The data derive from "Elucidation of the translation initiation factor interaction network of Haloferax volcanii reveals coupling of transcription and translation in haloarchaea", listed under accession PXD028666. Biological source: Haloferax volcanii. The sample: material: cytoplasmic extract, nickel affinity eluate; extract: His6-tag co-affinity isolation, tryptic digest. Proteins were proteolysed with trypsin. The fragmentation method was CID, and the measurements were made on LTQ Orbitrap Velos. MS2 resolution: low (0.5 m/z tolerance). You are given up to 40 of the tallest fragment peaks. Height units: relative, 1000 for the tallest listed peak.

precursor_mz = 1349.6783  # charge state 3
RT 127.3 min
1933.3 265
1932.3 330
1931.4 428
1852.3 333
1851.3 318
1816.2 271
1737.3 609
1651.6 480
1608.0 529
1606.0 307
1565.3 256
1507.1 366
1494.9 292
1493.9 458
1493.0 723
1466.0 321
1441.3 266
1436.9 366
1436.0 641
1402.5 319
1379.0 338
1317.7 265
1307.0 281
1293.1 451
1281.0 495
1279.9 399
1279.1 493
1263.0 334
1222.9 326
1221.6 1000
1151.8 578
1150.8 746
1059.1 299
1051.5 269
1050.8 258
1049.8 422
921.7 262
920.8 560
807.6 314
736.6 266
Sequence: SEAMRSFELVEVNPILDEHNETATLATELAASAFGKR
Assignment confidence: 0.90
Could also be: none
Observed mass: 4046.013 Da
What each peak is:
1933.3 265 none
1932.3 330 b(17) iso1
1931.4 428 b(17)
1852.3 333 y(18) iso1
1851.3 318 y(18)
1816.2 271 b(16)
1737.3 609 y(32)^2 or y(17)
1651.6 480 none
1608.0 529 y(16)
1606.0 307 none
1565.3 256 none
1507.1 366 y(15)
1494.9 292 none
1493.9 458 b(13) iso1
1493.0 723 b(13)
1466.0 321 none
1441.3 266 none
1436.9 366 y(14) iso1
1436.0 641 y(14)
1402.5 319 none
1379.0 338 b(12)
1317.7 265 none
1307.0 281 b(23)^2
1293.1 451 none
1281.0 495 none
1279.9 399 none
1279.1 493 none
1263.0 334 none
1222.9 326 none
1221.6 1000 none
1151.8 578 none
1150.8 746 y(11) or b(10)
1059.1 299 y(20)^2
1051.5 269 b(9)
1050.8 258 y(10) iso1
1049.8 422 y(10)
921.7 262 y(9) iso1
920.8 560 y(9)
807.6 314 y(8)
736.6 266 y(7)